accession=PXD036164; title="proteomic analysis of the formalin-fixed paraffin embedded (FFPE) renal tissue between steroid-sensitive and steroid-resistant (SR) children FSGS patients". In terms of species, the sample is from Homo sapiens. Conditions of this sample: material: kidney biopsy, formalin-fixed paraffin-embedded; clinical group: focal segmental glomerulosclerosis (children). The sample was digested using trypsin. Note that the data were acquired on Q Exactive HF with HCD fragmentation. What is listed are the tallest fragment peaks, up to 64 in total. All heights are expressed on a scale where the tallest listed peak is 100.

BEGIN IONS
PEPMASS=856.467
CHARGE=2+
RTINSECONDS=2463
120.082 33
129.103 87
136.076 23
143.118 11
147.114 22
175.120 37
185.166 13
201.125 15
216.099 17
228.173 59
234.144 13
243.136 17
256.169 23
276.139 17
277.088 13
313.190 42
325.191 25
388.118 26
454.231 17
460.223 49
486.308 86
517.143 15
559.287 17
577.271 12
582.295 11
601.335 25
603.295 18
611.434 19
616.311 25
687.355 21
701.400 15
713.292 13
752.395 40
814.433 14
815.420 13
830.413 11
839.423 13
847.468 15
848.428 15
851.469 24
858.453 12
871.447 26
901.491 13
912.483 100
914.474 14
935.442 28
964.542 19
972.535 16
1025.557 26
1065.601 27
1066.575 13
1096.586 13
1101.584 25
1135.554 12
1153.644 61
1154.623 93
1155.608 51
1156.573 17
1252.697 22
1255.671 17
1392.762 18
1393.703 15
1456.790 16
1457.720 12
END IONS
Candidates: {"[Carbamidomethyl]-VVGM[Oxidation]VGALPVDDPTLR": 0.75}
Measured neutral mass: 1710.919 Da
Fragment annotation:
129.103 a1
175.120 y1
228.173 a2
256.169 b2
313.190 b3
460.223 b4
486.308 y4
559.287 b5
601.335 y5
616.311 b6
687.355 b7
815.420 y7
847.468 p-H2O++
912.483 y8
1025.557 y9
1096.586 y10
1153.644 y11
1252.697 y12
1392.762 y14-CH4SO